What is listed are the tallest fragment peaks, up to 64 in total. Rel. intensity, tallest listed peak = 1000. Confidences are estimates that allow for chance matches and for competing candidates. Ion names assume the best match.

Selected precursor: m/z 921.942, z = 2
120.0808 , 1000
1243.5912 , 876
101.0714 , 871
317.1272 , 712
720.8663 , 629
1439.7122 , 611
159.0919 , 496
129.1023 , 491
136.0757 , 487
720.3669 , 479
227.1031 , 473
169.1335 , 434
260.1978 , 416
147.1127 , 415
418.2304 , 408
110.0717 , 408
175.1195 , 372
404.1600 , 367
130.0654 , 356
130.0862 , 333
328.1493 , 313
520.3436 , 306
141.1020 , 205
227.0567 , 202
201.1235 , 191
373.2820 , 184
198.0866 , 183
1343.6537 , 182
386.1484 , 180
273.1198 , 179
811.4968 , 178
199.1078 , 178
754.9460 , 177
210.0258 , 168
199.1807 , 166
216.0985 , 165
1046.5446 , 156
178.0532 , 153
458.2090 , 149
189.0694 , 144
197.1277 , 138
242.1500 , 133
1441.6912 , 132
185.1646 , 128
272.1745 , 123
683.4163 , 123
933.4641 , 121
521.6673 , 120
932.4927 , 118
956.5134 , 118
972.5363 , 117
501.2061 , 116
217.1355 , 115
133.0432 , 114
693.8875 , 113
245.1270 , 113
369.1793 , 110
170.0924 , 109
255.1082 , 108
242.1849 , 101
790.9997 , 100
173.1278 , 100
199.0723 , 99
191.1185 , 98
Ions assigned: 147.1127 is y1 +K, 260.1978 is y2 +L, 373.2820 is y3 +L, 520.3436 is y4 +F, 683.4163 is y5 +Y, 956.5134 is y7 +C[+57.0215]L, 1243.5912 is y10 +GDD, 1439.7122 is y12 +PV, 720.3669 is y12++, 189.0694 is b2 +MG, 317.1272 is b3 +Q, 404.1600 is b4 +S, 501.2061 is b5 +P, 129.1023 is y1-H2O, 130.0862 is y1-NH3, 242.1849 is y2-H2O, 386.1484 is b4-H2O, 169.1335 is int. PV-CO, 197.1277 is int. PV, 198.0866 is int. QS-H2O, 216.0985 is int. QS, 255.1082 is int. GQS-H2O, 273.1198 is int. GQS, 369.1793 is int. PVGD, 101.0714 is imm(Q), 120.0808 is imm(F), 133.0432 is imm(C(cam)), 136.0757 is imm(Y), 720.8663 is y12++ M+1
Proposed sequence: MGQSPVGDDC[+57.0215]LYFLLK 0.99
Share of listed intensity explained: 61%
Backbone bonds with an ion: 11 of 15
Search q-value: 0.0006
Neutral mass: 1841.869 Da

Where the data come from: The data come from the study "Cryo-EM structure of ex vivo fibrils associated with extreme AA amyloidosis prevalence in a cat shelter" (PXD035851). Sample organism: Felis catus. Experimental condition: strain: domestic short hair; material: kidney; health: AA amyloidosis with renal failure; setting: animal shelter. The protein sample was treated with trypsin for digestion. Acquisition: HCD on Q Exactive.